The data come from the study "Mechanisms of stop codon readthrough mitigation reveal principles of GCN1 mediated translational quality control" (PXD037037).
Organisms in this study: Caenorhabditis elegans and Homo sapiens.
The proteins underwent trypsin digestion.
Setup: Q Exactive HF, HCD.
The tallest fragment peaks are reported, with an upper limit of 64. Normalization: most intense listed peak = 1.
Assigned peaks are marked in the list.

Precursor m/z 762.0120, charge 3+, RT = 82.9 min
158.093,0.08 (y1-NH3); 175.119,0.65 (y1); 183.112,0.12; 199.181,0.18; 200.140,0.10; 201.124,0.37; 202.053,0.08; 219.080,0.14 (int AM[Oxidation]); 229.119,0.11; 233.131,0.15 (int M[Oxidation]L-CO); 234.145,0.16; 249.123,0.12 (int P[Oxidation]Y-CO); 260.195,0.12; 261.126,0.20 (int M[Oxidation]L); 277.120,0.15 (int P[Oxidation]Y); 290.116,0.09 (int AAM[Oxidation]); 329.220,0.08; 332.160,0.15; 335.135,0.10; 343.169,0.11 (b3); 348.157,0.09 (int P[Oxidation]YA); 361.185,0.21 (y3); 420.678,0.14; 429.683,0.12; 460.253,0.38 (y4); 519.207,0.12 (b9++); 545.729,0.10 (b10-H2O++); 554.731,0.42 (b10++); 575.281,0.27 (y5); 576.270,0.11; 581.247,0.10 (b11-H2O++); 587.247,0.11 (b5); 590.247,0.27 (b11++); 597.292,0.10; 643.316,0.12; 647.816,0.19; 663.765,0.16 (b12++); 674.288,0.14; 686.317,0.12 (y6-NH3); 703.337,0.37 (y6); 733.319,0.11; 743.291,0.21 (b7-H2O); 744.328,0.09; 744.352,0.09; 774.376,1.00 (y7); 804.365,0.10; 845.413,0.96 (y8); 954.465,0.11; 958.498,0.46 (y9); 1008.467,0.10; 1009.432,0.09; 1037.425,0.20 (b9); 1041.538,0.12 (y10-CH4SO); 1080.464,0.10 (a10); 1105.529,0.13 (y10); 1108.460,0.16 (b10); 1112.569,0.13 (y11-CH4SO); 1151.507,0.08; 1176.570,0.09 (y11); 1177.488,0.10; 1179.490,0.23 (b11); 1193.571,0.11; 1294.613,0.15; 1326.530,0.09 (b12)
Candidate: ADRDESSP[Oxidation]YAAM[Oxidation]LAAQDVADR
Estimated confidence: 0.65
Close rivals: something unlisted (0.35)